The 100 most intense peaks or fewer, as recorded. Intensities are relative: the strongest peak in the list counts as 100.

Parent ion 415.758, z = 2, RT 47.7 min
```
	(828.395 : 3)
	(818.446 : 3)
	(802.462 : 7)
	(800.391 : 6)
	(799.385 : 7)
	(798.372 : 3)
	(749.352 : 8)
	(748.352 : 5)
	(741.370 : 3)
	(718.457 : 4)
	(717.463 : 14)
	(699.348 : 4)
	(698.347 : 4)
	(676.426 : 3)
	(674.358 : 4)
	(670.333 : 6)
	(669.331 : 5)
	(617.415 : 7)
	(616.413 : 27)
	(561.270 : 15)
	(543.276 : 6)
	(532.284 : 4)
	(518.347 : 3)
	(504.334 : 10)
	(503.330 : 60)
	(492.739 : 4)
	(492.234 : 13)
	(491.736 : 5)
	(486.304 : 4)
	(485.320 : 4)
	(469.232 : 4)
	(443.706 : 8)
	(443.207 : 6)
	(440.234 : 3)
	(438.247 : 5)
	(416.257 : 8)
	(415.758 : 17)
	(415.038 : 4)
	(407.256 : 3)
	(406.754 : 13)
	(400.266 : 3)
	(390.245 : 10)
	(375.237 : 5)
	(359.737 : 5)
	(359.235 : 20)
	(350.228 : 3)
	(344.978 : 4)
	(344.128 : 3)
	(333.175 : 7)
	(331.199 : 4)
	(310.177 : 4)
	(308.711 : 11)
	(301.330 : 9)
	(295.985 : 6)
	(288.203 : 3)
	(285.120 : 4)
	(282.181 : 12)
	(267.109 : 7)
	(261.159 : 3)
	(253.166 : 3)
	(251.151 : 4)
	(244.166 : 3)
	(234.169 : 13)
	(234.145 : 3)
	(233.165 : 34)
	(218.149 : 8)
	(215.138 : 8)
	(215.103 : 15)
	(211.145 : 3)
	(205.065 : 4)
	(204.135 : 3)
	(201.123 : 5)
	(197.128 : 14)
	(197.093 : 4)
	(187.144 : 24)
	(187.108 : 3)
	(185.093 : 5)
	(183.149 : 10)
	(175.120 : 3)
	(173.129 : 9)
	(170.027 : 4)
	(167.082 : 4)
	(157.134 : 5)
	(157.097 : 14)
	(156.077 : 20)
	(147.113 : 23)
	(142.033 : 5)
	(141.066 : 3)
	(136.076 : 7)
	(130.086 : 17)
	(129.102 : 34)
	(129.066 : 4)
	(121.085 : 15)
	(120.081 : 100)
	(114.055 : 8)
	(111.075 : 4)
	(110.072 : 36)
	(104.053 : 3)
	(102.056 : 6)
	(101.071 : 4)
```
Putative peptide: [Acetyl]-ATLLRSK, high
Modified residues: acetylation on the N-terminus
Formula: C36H67N11O11
Monoisotopic mass: 829.5022 Da
Intensity explained: 35%
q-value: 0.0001
Neutral mass: 829.501 Da
Order not shown by the fragments: none
Labelled peaks: 114.06: b1, 129.10: y1-H2O, 130.09: y1-NH3, 147.11: y1, 187.11: a2, 197.09: b2-H2O, 215.10: b2, 234.15: y2, 308.71: y5++, 310.18: b3-H2O, 350.23: y6-H2O++, 359.24: y6++, 359.74: y6++ isotope, 390.25: y3, 406.75: prec-H2O++, 407.26: prec-H2O++ isotope, 415.76: prec++, 416.26: prec++ isotope, 485.32: y4-H2O, 486.30: y4-NH3, 503.33: y4, 504.33: y4 isotope, 616.41: y5, 617.42: y5 isotope, 717.46: y6

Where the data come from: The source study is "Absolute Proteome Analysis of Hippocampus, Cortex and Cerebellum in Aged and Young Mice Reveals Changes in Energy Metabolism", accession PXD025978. The sample was sourced from Mus musculus. Recorded for this sample: strain: C57BL/10J; extract: SDS lysate, MED FASP LysC and trypsin digest. The proteins had been digested by trypsin. Spectra were acquired by HCD fragmentation; the instrument was Q Exactive HF.